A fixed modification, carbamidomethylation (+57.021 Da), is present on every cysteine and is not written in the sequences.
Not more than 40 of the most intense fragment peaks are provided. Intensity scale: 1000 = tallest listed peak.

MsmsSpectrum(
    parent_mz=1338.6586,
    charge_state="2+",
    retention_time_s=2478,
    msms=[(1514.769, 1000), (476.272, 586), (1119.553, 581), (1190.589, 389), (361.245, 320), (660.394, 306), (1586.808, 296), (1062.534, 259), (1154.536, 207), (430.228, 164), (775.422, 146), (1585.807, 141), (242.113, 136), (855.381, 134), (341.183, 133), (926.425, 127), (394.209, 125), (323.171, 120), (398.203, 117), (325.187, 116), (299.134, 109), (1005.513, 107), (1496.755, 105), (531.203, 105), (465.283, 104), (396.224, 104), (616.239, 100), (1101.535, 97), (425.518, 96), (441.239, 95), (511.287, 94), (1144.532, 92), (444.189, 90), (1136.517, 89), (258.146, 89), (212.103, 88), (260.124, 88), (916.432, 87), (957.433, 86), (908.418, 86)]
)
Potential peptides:
1. GLSTAVGDEGGFAPNLAGGTEDALDTIK: fairly confident
Mods: none
Molecular formula: C114H182N30O44
Precursor mass error: +3.7 ppm
Explained intensity: 72%
Cleavages seen: 12 of 27
Protein match: Enolase (eno, A5FN12)
Stretches of unproven order: G1-S3, T4-A5, V6-F12, P14-L16, T20-E21, A23-L24, T26-K28
What each peak is:
1514.769 → y15
476.272 → y4
1119.553 → y11
1190.589 → y12
361.245 → y3
660.394 → y6
1062.534 → y10
430.228 → b5
775.422 → y7
1585.807 → y16
242.113 → internal-STA-18
341.183 → b4-18
926.425 → b11-18
325.187 → internal-PNL
1005.513 → y9
1496.755 → y15-18
396.224 → internal-APNL
1101.535 → y11-18
511.287 → b6-18
1144.532 → b13-18
258.146 → b3
212.103 → internal-PN
260.124 → internal-STA

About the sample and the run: Species: Flavobacterium johnsoniae UW101. Experimental condition: strain: UW101; extract: SDS-PAGE gel bands, trypsin digest. Protease used: trypsin. Recorded on Orbitrap Fusion Lumos.